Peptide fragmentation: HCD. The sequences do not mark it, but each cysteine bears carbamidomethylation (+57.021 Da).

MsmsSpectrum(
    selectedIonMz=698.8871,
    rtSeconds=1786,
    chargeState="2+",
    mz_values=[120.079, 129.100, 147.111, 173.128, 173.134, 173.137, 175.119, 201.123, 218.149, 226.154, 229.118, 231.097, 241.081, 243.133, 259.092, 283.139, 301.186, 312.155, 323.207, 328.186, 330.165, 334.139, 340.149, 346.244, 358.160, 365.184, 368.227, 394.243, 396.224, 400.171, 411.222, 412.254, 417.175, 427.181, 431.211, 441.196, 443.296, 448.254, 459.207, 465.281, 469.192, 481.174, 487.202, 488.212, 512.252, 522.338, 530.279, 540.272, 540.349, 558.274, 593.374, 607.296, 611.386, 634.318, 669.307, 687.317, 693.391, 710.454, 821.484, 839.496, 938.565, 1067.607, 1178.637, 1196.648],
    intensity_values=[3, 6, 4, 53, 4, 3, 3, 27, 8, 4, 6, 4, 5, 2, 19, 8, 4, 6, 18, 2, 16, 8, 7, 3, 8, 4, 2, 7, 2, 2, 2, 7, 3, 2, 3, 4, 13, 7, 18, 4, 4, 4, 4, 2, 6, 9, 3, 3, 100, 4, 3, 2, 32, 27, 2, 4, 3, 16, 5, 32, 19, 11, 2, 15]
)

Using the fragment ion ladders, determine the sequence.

Neutral precursor mass: 1395.760 Da, from m/z 698.8871 at charge 2+.

y series from the C-terminal end, starting value H2O + H+ (19.018):
y1 147.111: +128.093 = K
y2 218.149: +71.038 = A
y3 346.244: +128.095 = K
y4 443.296: +97.052 = P
y5 540.349: +97.053 = P
y6 611.386: +71.037 = A
y7 710.454: +99.068 = V
y8 839.496: +129.042 = E
y9 938.565: +99.069 = V
y10 1067.607: +129.042 = E
y11 1196.648: +129.041 = E
Spacing between the final y ion and MH+: 200.12 = a gap that may be L/I + S, or T + V (this step gives no order)

Reading the b ions from the N-terminus, with a proton (1.007) as the start:
b2 201.123: +200.116 = a gap that may be L/I + S, or T + V (this step gives no order)
b3 330.165: +129.042 = E
b4 459.207: +129.042 = E
b5 558.274: +99.067 = V
b6 687.317: +129.043 = E

What the steps support is [200.116 Da]EEVEVAPPKAK; they leave the rest open.

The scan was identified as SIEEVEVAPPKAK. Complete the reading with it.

SI accounts for the 200.116 gap (calc. 200.116).
Its calculated mass is 1395.761 Da, and the precursor gives 1395.760.

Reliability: 99%
Identified fragments: y1-H2O+ (129.100), y1+ (147.111), a2+ (173.128), b2+ (201.123), y2+ (218.149), internal PK (226.154), internal EV (229.118), internal EE-CO (231.097), internal EE-H2O (241.081), internal IE (243.133), internal EE (259.092), b3-H2O+ (312.155), internal PPK (323.207), internal VEV (328.186), b3+ (330.165), internal EEV-H2O (340.149), y3+ (346.244), internal EEV (358.160), internal APPK (394.243), a4+ (431.211), b4-H2O+ (441.196), y4+ (443.296), b4+ (459.207), internal EEVE (487.202), a5+ (530.279), y5+ (540.349), b5+ (558.274), y6+ (611.386), b6-H2O+ (669.307), b6+ (687.317), y7+ (710.454), y8-H2O+ (821.484), y8+ (839.496), y9+ (938.565), y10+ (1067.607), y11-H2O+ (1178.637), y11+ (1196.648)